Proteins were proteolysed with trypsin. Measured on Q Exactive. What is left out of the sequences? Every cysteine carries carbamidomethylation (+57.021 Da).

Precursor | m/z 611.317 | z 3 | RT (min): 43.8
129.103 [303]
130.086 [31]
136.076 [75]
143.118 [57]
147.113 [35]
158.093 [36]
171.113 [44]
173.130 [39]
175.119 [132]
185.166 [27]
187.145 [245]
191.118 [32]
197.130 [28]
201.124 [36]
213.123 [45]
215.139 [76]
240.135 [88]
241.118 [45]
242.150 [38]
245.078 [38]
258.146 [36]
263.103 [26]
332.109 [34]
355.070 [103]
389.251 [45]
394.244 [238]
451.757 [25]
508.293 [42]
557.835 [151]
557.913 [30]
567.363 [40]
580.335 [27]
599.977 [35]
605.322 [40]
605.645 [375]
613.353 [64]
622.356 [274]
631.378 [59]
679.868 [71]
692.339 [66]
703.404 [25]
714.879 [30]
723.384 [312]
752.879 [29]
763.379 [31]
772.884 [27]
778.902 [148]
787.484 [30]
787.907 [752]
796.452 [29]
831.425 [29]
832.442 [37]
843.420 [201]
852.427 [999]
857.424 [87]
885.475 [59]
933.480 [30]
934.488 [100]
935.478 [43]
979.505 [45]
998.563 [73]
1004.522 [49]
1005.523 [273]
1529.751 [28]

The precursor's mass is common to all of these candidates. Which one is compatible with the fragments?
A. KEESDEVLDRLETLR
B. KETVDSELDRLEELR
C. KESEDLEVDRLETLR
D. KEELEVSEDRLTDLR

Answer: A
Matching b and y ions: 14 for A, 5 for B, 12 for C and 6 for D.

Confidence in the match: 99%
Marked peaks:
158.093  y1-NH3
175.119  y1
187.145  internal TL-CO
197.130  internal TL-H2O
215.139  internal TL
240.135  b2-H2O
241.118  b2-NH3
245.078  internal DE
258.146  b2
332.109  internal ESD
389.251  y3
394.244  y6++
451.757  y7++
557.835  y9++
605.322  precursor-H2O+++
605.645  precursor-NH3+++
613.353  y10-H2O++
622.356  y10++
631.378  y5
679.868  y11++
714.879  y12-NH3++
723.384  y12++
772.884  b13++
778.902  y13-H2O++
787.484  y6
787.907  y13++
843.420  y14-H2O++
852.427  y14++
885.475  y7-NH3
998.563  y8-NH3